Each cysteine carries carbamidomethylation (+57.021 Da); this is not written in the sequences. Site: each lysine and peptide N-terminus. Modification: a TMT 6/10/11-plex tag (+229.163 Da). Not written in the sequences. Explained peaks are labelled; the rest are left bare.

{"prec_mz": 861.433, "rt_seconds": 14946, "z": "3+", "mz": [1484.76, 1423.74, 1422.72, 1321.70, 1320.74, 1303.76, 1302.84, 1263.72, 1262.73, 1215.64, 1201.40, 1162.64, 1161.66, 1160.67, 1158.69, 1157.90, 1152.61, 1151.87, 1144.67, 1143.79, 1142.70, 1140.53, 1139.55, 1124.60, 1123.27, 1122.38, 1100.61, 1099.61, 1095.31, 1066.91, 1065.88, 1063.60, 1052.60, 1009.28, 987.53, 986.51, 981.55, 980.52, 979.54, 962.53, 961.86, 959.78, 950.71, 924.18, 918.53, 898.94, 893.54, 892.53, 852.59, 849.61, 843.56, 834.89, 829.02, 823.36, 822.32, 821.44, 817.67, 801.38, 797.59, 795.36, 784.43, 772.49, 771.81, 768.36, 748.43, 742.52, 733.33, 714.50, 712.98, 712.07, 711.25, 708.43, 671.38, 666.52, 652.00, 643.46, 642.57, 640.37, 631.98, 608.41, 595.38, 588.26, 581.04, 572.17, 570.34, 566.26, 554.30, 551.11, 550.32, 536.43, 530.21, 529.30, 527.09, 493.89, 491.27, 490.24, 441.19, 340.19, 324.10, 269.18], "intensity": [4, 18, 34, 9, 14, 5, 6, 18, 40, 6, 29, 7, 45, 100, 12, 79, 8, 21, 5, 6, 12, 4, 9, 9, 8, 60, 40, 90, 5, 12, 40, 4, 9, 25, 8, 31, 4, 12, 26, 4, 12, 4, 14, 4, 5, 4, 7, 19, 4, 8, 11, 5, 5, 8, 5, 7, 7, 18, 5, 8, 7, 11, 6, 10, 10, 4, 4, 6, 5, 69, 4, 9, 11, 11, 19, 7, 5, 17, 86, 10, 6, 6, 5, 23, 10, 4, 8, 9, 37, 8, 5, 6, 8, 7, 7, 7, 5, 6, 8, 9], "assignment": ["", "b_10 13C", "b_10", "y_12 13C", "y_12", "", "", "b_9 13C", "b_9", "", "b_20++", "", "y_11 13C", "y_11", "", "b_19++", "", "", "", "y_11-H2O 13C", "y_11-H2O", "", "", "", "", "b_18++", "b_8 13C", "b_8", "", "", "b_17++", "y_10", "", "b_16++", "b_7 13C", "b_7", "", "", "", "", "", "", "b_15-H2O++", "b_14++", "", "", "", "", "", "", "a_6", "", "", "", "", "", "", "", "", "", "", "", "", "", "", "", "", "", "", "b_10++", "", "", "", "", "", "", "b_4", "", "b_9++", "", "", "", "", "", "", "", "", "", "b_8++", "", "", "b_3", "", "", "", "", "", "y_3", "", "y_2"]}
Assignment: EGILNDDIYCPPETAVLLASY 99%
Modified residues: only the fixed ones
Chemical formula: C113[13C]4H181N24[15N]O38S
Bonds covered: 13 of 20
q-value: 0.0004
Source protein: Moesin (Msn, O35763)
Measured neutral mass: 2581.277 Da
Order not shown by the fragments: E1-I3, N5-D7, P12-T14, A15-V16

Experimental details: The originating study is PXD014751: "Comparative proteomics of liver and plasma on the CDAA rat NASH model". Sample from Rattus norvegicus. The sample: strain: Han Wistar (RjHan:WI); time: 12 weeks on diet; diet: CDAA and CSAA animals mixed in one TMT plex. enzyme=trypsin. The spectra come from Orbitrap Fusion Lumos, and fragmentation was by CID. Fragment tolerance: 0.5 m/z.